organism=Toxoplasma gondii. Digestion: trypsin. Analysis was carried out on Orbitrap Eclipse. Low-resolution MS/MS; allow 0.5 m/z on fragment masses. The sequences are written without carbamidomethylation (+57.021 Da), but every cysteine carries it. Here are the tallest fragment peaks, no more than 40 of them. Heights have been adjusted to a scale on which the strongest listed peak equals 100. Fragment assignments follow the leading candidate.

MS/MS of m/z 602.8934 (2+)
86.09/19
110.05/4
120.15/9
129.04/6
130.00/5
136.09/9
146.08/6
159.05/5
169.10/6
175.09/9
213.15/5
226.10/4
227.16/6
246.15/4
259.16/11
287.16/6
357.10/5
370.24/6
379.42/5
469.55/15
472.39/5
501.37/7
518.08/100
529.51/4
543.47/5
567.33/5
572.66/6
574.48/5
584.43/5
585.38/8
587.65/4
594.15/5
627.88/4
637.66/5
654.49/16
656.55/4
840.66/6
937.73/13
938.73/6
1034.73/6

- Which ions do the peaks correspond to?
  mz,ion
86.09,immonium L/I
175.09,y1
469.55,y9(2+)
472.39,y4
518.08,y10(2+)
543.47,y5
574.48,y11(2+)
594.15,p-H2O(2+)
656.55,y6
840.66,y8
937.73,y9
938.73,y9+i
1034.73,y10

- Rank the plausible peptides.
  GLPPALLAALIR
Confidence: 99%
Also possible: none found

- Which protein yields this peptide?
  Uncharacterized protein (TGME49_290650, S8F073), residues 602 to 613.

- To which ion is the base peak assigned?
  m/z 518.08 = y10(2+); the last 10 residues (PPALLAALIR), charge 2+.

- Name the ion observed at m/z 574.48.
  Ion y11(2+) is the peak at m/z 574.48: the last 11 residues (LPPALLAALIR), charge 2+.